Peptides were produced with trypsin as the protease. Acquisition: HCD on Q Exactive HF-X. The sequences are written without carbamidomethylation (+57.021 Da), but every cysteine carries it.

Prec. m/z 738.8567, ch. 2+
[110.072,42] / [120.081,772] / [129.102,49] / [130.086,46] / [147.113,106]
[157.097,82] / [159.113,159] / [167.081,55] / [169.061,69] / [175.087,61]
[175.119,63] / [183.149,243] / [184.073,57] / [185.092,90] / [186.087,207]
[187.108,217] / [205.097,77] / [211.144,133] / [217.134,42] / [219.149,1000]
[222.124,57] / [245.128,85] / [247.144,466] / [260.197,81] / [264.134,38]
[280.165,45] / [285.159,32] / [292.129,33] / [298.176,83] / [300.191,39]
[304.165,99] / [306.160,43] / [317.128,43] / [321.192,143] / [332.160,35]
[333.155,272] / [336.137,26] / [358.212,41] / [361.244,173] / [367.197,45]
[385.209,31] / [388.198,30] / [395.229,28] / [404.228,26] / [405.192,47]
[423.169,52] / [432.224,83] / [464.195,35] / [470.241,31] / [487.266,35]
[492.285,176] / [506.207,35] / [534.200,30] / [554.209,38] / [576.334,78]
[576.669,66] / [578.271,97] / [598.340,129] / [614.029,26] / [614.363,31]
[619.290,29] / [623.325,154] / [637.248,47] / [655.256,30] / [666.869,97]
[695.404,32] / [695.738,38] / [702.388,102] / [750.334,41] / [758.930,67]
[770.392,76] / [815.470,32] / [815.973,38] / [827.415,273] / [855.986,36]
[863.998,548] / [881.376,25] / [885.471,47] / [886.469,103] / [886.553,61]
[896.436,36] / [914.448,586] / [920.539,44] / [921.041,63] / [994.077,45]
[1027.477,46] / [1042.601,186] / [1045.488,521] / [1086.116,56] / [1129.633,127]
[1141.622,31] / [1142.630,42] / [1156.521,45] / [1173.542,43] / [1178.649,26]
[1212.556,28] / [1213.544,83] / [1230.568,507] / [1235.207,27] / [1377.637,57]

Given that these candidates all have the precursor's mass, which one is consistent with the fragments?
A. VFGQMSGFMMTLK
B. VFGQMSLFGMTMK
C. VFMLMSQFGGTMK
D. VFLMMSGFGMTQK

Answer A: VFGQMSGFMMTLK. Matched b and y ions by option: 15 for A, 10 for B, 4 for C and 4 for D.

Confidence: very strong, 99%
Labelled peaks:
- immonium F, 120.081
- y1-18, 129.102
- y1-17, 130.086
- y1, 147.113
- internal GQ, 186.087
- internal FG, 205.097
- a2, 219.149
- b2, 247.144
- y2, 260.197
- internal SGF, 292.129
- b3, 304.165
- internal GQM, 317.128
- internal FGQ, 333.155
- internal GFM, 336.137
- y3, 361.244
- a4, 404.228
- internal MSGF, 423.169
- b4, 432.224
- internal FGQM, 464.195
- y4, 492.285
- y10-18^2, 578.271
- y5, 623.325
- y6, 770.392
- y7, 827.415
- y8-18, 896.436
- y8, 914.448
- y9-18, 1027.477
- y9, 1045.488
- y10-17, 1156.521
- y10, 1173.542
- y11-18, 1212.556
- y11-17, 1213.544
- y11, 1230.568
- y12, 1377.637